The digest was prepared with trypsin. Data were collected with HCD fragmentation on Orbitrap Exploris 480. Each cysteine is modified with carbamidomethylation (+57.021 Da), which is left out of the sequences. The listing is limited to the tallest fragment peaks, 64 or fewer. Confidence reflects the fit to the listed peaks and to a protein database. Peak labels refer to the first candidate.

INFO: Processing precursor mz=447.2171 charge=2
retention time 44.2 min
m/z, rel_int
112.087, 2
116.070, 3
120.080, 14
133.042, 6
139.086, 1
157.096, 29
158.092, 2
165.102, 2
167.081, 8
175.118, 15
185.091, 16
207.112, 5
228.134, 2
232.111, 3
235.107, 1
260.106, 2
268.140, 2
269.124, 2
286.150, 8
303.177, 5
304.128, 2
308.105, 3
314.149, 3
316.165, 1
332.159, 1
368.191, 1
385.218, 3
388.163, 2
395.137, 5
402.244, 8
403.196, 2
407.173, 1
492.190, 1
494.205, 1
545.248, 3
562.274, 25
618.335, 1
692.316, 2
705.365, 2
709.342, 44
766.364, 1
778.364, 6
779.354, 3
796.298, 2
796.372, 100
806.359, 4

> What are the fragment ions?
175.118: y1 +R, 303.177: y2 +Q, 402.244: y3 +V, 562.274: y4 +C, 709.342: y5 +F, 796.372: y6 +S, 185.091: b2 +PS, 332.159: b3 +F, 492.190: b4 +C, 158.092: y1-NH3, 286.150: y2-NH3, 385.218: y3-NH3, 545.248: y4-NH3, 692.316: y5-NH3, 778.364: y6-H2O, 779.354: y6-NH3, 167.081: b2-H2O, 314.149: b3-H2O, 157.096: a2, 207.112: int SF-CO, 228.134: int VQ, 232.111: int CV-CO, 235.107: int SF, 260.106: int CV, 308.105: int FC, 388.163: int CVQ, 395.137: int SFC, 407.173: int FCV, 494.205: int SFCV, 112.087: Imm-R-NH3, 120.080: Imm-F, 133.042: Imm-C(cam)

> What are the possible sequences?
PSFCVQR, probability 0.99

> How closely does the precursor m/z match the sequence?
The calculated m/z is 447.2185, so the error is -3.2 ppm.

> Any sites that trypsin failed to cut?
None.

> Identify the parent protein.
Defensin-like protein 4 (P80301, Brassica napus), residues 23 to 29; number of other genes with the same peptide: 4.